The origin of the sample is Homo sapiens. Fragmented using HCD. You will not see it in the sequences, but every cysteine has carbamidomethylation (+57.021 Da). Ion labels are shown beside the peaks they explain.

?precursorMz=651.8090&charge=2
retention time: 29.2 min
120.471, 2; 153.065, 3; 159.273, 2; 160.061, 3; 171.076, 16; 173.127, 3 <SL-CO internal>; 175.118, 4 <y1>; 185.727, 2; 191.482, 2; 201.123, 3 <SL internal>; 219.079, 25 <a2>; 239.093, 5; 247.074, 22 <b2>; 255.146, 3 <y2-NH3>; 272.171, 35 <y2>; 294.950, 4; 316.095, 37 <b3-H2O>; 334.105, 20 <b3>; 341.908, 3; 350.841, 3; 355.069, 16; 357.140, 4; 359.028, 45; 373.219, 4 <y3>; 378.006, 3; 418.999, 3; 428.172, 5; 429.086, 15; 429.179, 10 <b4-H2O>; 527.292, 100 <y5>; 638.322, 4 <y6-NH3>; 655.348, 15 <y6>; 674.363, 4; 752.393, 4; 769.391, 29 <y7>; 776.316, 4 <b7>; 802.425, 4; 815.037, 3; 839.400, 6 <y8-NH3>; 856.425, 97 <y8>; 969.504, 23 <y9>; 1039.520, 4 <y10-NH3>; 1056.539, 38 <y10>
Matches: {"N[Deamidated]MSLSNQPGTPR": "99%"}
Modified residues: deamidation on N1
Molecular formula: C52H87N17O20S
Calculated monoisotopic mass: 1301.6034 Da
Backbone bonds with an ion: 9 of 11
Protein match: Single-stranded DNA-binding protein 2 (SSBP2, P81877)
Taxon: Homo sapiens
Measured neutral mass: 1301.603 Da